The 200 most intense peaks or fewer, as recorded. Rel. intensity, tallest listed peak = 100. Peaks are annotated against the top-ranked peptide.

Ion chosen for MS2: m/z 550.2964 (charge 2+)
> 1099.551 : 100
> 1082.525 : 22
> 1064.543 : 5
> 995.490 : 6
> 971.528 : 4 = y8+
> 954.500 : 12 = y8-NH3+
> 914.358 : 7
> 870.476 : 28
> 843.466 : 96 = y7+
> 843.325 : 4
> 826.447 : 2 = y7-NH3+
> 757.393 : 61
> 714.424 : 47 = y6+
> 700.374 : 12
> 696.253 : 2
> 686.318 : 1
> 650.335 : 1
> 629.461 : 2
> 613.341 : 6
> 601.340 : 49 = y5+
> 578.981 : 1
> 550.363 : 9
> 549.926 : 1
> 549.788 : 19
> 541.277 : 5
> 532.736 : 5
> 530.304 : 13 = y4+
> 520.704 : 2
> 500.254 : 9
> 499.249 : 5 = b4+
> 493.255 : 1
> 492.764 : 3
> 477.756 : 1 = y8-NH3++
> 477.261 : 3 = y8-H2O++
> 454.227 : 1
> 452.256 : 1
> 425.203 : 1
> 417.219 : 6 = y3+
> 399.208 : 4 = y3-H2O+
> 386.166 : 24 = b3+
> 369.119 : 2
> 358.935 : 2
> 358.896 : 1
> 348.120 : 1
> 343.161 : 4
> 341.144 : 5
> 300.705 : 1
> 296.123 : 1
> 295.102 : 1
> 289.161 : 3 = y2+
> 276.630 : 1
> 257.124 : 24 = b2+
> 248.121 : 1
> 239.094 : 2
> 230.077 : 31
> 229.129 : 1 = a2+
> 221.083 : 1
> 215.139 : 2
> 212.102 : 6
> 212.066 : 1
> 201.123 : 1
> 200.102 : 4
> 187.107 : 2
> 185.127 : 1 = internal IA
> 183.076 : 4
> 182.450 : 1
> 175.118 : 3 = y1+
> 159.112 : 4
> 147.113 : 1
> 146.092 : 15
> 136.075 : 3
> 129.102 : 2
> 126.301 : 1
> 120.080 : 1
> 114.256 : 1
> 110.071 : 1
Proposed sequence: [+57.0215]-AQEIALQNR, 0.90
PTMs: carbamidomethylation on the N-terminus
Chemical formula: C45H78N16O16
Calculated mass: 1098.5782 Da
Precursor error: +0.1 ppm
Share of listed intensity explained: 42%
Cleavages seen: 8 of 8
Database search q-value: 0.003
Source protein: Methylcrotonoyl-CoA carboxylase beta chain, mitochondrial (Mccc2, Q3ULD5)
Organism: Mus musculus
Measured neutral mass: 1098.578 Da

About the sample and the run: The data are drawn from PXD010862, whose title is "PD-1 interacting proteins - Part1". Taxon: Mus musculus. Experimental condition: material: CD4+ effector T cells; extract: Strep-Tactin affinity purification of PD-1 complexes. The proteins underwent trypsin digestion. Source instrument: Orbitrap Fusion Lumos. Charge deconvolution was applied to those fragments whose charge was readable.